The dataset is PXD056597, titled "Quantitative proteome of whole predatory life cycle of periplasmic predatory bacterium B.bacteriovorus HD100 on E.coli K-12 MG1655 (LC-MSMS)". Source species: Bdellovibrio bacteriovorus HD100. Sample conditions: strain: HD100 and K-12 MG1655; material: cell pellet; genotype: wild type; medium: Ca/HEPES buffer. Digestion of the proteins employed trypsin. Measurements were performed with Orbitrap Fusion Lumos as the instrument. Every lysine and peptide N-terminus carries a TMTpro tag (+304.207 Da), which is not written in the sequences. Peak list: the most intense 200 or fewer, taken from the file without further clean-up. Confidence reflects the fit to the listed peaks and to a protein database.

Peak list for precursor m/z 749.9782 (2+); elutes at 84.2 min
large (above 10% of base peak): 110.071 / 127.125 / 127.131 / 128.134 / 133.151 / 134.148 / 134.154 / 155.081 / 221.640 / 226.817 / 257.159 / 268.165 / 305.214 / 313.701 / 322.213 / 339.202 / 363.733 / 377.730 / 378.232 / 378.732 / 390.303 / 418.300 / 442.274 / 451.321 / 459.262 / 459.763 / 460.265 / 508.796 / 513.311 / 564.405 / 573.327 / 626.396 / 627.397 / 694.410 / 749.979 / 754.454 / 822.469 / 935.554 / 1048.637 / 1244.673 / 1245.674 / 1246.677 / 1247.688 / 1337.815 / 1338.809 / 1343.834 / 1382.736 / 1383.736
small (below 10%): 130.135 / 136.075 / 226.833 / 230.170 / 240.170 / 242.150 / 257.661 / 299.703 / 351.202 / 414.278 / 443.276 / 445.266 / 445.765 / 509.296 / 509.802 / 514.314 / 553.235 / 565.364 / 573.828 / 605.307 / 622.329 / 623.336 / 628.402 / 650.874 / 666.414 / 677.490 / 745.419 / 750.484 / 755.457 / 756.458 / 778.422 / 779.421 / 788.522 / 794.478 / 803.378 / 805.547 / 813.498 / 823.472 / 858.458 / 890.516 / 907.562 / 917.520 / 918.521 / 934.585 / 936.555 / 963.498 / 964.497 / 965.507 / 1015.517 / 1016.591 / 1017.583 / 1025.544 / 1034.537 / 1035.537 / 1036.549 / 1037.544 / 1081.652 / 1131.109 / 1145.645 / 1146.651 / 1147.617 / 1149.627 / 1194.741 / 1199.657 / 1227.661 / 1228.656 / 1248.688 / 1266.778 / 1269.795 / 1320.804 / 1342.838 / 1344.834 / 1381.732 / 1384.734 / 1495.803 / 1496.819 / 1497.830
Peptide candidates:
1. LFEQIIK: 99%
Molecular formula: C59[13C]14H121N11[15N]4O17; Precursor error: +0.2 ppm; Backbone bonds with an ion: 6 of 6; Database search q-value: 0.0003; Protein's organism: Bdellovibrio bacteriovorus; Measured neutral mass: 1497.942 Da
Peak annotations: 127.125 is reporter ion, 127.131 is reporter ion, 128.134 is reporter ion, 130.135 is reporter ion, 133.151 is reporter ion, 134.148 is reporter ion, 134.154 is reporter ion, 305.214 is whole tag, 390.303 is a1, 418.300 is b1, 451.321 is y1, 564.405 is y2, 565.364 is b2, 666.414 is a3, 677.490 is y3, 694.410 is b3, 749.979 is prec++, 750.484 is prec++ M+1, 788.522 is y4-NH3, 794.478 is a4, 805.547 is y4, 822.469 is b4, 823.472 is b4 M+1, 907.562 is a5, 934.585 is y5, 935.554 is b5, 936.555 is b5 M+1, 1048.637 is b6, 1081.652 is y6
Probably mixed in: HALQYVQPGLALVGDAAHTIHPLAGQGVNLGYR (5+), giving 513.311 is b2, 622.329 is y5, 626.396 is b3, 754.454 is b4, 778.422 is y7, 917.520 is b5, 963.498 is y9, 1016.591 is b6, 1034.537 is y10, 1147.617 is y11, 1244.673 is y12, 1381.732 is y13